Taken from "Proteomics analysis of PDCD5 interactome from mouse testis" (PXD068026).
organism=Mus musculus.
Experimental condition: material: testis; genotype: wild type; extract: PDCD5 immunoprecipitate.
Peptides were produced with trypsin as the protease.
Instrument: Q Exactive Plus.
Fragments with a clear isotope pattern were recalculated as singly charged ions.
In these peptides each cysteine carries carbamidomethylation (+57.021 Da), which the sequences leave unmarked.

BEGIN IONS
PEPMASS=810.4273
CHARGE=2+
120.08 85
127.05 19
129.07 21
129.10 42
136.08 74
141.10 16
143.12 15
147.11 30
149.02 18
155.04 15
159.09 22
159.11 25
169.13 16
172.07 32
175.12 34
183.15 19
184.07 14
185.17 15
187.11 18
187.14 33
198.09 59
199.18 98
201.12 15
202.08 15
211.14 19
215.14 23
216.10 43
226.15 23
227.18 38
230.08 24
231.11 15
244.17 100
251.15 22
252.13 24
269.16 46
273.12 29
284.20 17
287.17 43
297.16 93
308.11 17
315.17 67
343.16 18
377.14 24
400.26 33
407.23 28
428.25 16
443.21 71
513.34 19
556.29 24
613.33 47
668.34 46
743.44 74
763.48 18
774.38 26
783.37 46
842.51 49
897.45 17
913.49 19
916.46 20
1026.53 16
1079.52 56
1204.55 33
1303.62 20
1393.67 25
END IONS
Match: ILGSGIYSSSVLHGMV
How sure: 90%
Also possible: none
PTMs: none | Molecular formula: C72H118N18O22S | Backbone bonds with an ion: 7 of 15 | Protein match: T-complex protein 1 subunit theta (Cct8, P42932) | Termini: one end was not made by the enzyme | Residues the ladder does not order: S4-G5, S8-V11, H13-V16
Matched peaks:
mz,ion
199.18,a2
136.08,imm(Y)
443.21,y4
315.17,internal LGSG
1079.52,y10
227.18,b2
400.26,a5
1393.67,y14
556.29,y5
916.46,y9
284.20,b3
428.25,b5
202.08,internal GSG
184.07,internal GSG-H2O